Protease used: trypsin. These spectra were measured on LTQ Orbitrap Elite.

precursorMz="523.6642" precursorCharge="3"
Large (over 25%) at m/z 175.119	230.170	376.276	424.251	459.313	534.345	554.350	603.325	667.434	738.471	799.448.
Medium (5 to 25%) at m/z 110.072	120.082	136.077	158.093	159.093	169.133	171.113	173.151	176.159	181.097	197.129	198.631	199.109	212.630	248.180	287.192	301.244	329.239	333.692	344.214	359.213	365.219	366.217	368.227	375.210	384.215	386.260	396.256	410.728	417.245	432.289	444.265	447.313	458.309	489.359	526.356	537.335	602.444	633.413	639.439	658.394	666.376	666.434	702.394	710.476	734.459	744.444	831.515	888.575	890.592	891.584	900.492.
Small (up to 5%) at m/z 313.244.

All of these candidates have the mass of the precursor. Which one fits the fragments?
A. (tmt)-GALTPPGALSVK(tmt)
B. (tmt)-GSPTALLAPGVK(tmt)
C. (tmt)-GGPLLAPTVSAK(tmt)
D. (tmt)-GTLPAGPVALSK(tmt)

C, peptide (tmt)-GGPLLAPTVSAK(tmt). In terms of matched b and y ions, the counts are 2 for A, 2 for B, 11 for C and 2 for D.

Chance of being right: 99%
Peak assignments: {"230.170": "intact tag", "287.192": "b1", "344.214": "b2", "376.276": "y1", "447.313": "y2", "526.356": "a4", "534.345": "y3", "554.350": "b4", "633.413": "y4", "639.439": "a5", "667.434": "b5", "710.476": "a6", "734.459": "y5", "738.471": "b6", "831.515": "y6"}